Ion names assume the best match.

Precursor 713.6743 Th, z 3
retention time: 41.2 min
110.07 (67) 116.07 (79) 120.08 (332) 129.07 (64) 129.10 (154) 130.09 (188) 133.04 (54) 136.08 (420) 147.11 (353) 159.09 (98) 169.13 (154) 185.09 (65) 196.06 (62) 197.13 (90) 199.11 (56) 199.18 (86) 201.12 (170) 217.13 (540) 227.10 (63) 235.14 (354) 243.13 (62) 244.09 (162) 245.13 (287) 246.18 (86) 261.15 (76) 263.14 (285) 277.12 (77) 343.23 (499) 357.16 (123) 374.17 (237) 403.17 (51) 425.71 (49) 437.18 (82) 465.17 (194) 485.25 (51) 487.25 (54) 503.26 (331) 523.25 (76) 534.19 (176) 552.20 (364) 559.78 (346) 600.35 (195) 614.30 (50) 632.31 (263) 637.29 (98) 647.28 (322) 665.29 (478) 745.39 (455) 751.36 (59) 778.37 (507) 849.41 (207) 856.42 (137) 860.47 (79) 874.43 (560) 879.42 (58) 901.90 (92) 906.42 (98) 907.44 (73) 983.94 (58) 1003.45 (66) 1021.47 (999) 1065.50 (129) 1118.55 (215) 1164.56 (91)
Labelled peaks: 147.11 y_1+; 246.18 y_2+; 343.23 y_3+; 503.26 y_4+; 632.31 y_5+; 745.39 y_6+; 874.43 y_7+; 1118.55 y_9+; 559.78 y_9++; 465.17 b_4+; 552.20 b_5+; 665.29 b_6+; 778.37 b_7+; 849.41 b_8+; 906.42 b_9+; 129.10 y_1-H2O+; 130.09 y_1-NH3+; 485.25 y_4-H2O+; 614.30 y_5-H2O+; 856.42 y_7-H2O+; 637.29 y_11-NH3++; 534.19 b_5-H2O+; 647.28 b_6-H2O+; 1003.45 b_10-H2O+; 437.18 a_4+; 129.07 int. AG; 169.13 int. PV-CO; 197.13 int. PV; 201.12 int. SI; 217.13 int. PF-CO; 243.13 int. EL; 244.09 int. AGD; 245.13 int. PF; 277.12 int. FE; 357.16 int. C[Carbamidomethyl]PV; 374.17 int. PFE; 403.17 int. LEC[Carbamidomethyl]; 487.25 int. PFEL; 110.07 immonium H; 120.08 immonium F; 133.04 immonium C(cam)
Proposed sequence: [Gln->pyro-Glu]-QSEHSILAGDPFELEC[Carbamidomethyl]PVK
Estimated confidence: confident, 99%
Precursor error: +1.0 ppm
Taxon: Homo sapiens
Another precursor seems to contribute: YVVWQEVFDNK (2+), giving 261.15 y_2+; 263.14 b_2+; 523.25 y_4+; 751.36 y_6+; 879.42 y_7+; 1065.50 y_8+; 1164.56 y_9+

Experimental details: This one is from Homo sapiens. Conditions of this sample: material: urine; clinical group: healthy; extract: protein fraction (ultrafiltration retentate, digested); fraction: fraction 3-5; method: LC-MS/MS, Q Exactive. Peptide fragmentation: HCD.